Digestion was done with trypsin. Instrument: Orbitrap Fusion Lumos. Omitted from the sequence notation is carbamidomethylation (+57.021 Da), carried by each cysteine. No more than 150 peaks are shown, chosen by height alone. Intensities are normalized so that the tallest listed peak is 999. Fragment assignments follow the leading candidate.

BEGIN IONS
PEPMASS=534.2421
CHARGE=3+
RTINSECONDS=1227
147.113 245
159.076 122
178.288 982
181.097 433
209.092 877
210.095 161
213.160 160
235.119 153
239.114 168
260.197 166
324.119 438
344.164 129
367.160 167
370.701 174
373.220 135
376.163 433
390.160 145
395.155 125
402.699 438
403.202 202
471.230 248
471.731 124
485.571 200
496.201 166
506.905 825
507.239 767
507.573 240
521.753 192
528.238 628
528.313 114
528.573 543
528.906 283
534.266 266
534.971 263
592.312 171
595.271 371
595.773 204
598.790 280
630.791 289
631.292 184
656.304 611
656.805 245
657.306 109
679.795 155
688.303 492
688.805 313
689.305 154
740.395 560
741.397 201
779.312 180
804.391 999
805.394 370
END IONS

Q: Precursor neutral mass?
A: Subtract 1.00728 from the m/z and multiply the result by 3: 1599.704 Da.

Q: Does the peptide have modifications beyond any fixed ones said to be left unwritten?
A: Yes (oxidation on M5 and oxidation on M11).

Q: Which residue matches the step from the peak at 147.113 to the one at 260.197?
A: A gap of 113.084 fits leucine or isoleucine (L/I), residue mass 113.084.

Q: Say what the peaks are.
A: y1 +K = 147.11; y2 +I = 260.20; y5 +GM(+15.99)Q = 592.31; y7 +PD = 804.39; y7²⁺ = 402.70; y8²⁺ +H = 471.23; y9²⁺ +T = 521.75; y10²⁺ +M(+15.99) = 595.27; y11²⁺ +A = 630.79; y12²⁺ +D = 688.30; y5-CH4SO = 528.31; y7-CH4SO = 740.40; y7-CH4SO²⁺ = 370.70; y11-CH4SO²⁺ = 598.79; y12-CH4SO²⁺ = 656.30; y12-NH3²⁺ = 679.80; b2-NH3 = 209.09; b3-NH3 = 324.12; b4-NH3 = 395.16; b7-H2O = 779.31; b7-H2O²⁺ = 390.16; b9-H2O²⁺ = 496.20; precursor-H2O³⁺ = 528.24; int HP = 235.12; int TH = 239.11; b2-NH3 13C = 210.10; y7²⁺ 13C = 403.20; y8²⁺ 13C = 471.73; precursor-H2O³⁺ 13C = 528.57; precursor-H2O³⁺ 13C2 = 528.91; y10²⁺ 13C = 595.77; y11²⁺ 13C = 631.29; y12-CH4SO²⁺ 13C = 656.81; y12-CH4SO²⁺ 13C2 = 657.31; y12²⁺ 13C = 688.81; y12²⁺ 13C2 = 689.31; y7-CH4SO 13C = 741.40; y7 13C = 805.39

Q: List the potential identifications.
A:
1. QPDAM(+15.99)THPDGM(+15.99)QIK, probability 0.99

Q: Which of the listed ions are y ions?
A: y1, y2, y5, y7, y8, y9, y10, y11 and y12.

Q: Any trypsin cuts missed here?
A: No missed cleavages.